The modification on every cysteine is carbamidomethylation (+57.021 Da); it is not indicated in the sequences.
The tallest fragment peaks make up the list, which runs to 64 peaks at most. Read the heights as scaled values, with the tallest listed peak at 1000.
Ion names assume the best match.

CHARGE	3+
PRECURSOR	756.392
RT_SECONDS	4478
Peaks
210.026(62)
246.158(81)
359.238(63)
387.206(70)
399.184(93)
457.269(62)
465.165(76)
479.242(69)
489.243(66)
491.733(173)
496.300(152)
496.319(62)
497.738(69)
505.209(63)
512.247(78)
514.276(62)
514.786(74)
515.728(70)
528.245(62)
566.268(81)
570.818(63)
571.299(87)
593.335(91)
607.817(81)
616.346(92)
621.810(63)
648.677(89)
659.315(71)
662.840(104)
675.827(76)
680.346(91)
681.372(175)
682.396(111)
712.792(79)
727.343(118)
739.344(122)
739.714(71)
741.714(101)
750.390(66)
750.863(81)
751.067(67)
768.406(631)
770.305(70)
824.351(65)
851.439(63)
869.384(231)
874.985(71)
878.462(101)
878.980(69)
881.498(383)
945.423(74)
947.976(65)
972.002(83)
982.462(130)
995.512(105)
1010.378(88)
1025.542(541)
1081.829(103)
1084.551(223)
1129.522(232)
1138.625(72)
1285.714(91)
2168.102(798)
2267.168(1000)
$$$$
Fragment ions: 246.158 y2 | 359.238 y3 | 496.300 y4 | 681.372 y6 | 768.406 y7 | 881.498 y8 | 1025.542 y10 | 1138.625 y11 | 1285.714 y12 | 878.462 y16^2 | 2168.102 y19 | 1084.551 y19^2 | 512.247 b4 | 869.384 b7 | 982.462 b8 | 1129.522 b9 | 750.390 parent-18^3 | 2267.168 parent | 489.243 internal NNLF
Candidate: VPEWENNLFIGSLSGQHIAR, near certain
PTMs: none
Chemical formula: C102H155N29O30
Matched intensity: 58%
Taxon: Flavobacterium johnsoniae
Precursor neutral mass: 2266.154 Da
Order not fixed by the main ion series: P2-W4, E5-N7, G11-S12, G15-Q16, A19-R20

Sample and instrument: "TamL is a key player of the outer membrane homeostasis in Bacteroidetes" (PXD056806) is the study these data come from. The sample analysed here came from Flavobacterium johnsoniae. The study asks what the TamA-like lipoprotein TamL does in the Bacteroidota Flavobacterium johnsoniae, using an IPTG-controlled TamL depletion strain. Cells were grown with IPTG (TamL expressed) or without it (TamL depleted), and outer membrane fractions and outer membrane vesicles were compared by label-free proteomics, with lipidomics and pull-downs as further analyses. Sample conditions: medium: CYE medium. Digestion of the proteins employed trypsin. The mass spectrometer used for acquisition was timsTOF Pro.